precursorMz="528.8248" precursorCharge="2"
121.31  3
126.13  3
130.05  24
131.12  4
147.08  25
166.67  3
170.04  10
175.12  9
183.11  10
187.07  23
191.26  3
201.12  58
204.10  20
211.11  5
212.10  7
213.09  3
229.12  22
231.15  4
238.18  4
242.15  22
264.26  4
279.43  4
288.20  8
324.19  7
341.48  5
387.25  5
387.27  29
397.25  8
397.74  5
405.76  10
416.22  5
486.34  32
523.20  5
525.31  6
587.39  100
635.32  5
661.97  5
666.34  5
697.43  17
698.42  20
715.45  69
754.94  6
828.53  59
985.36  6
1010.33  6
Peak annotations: 175.12 y_1 +R | 288.20 y_2 +L | 387.27 y_3 +V | 486.34 y_4 +V | 587.39 y_5 +T | 715.45 y_6 +Q | 828.53 y_7 +L | 229.12 b_2 +EV | 697.43 y_6-H2O | 698.42 y_6-NH3 | 405.76 y_7-H2O 2+ | 211.11 b_2-H2O | 324.19 b_3-H2O | 201.12 a_2 | 242.15 internal LQ
Ranking:
#1 EVLQTVVLR	almost certain, 99%
Mods: none
Formula: C47H85N13O14
Error: +1.1 ppm
Explained intensity: 67%
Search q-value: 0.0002
Source protein: Periplasmic chaperone PpiD (THSYN_17745, A0A2K8UAK7)
Location: 469-477
Species: Candidatus Thiodictyon
Measured neutral mass: 1055.635 Da

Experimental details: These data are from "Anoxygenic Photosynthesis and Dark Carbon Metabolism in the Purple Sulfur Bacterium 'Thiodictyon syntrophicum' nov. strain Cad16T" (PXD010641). The sample was obtained from Candidatus Thiodictyon syntrophicum str. Cad16. Conditions of this sample: strain: Cad16T; genome: GCA_002813775.1; material: cells from in situ dialysis bag culture; medium: autotrophic Pfennig's medium II; setting: Lake Cadagno chemocline, in situ. Peptides were produced with trypsin as the protease. Note that the data were acquired on Q Exactive with HCD fragmentation.